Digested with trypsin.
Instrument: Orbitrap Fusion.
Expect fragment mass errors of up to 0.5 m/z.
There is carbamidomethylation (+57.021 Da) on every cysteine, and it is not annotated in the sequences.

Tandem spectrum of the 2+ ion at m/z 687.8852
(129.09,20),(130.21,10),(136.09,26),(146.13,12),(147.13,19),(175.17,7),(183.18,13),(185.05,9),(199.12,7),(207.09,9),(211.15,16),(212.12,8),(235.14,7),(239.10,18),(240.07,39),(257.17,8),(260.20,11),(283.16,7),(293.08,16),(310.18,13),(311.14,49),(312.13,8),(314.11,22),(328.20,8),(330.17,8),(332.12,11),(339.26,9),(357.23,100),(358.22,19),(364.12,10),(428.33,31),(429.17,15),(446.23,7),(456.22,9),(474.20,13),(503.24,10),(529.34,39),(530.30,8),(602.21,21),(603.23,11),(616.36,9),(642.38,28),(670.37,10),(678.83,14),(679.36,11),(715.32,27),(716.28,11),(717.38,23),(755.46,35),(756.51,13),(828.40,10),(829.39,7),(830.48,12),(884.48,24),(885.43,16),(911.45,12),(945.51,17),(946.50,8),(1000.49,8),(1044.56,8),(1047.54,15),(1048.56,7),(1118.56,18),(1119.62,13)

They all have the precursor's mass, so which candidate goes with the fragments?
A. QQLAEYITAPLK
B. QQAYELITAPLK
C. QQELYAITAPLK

Choose B, QQAYELITAPLK.

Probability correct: 0.99
What each peak is: 129.09 y1-18, 136.09 imm Y, 147.13 y1, 239.10 b2-18, 240.07 b2-17, 257.17 b2, 260.20 y2, 310.18 b3-18, 311.14 b3-17, 328.20 b3, 339.26 y3-18, 357.23 y3, 358.22 y3 iso1, 428.33 y4, 474.20 b4-17, 529.34 y5, 530.30 y5 iso1, 602.21 b5-18, 642.38 y6, 678.83 prec-18^2, 715.32 b6-18, 755.46 y7, 756.51 y7 iso1, 828.40 b7-18, 884.48 y8, 885.43 y8 iso1, 1000.49 b9-18, 1047.54 y9, 1048.56 y9 iso1, 1118.56 y10, 1119.62 y10 iso1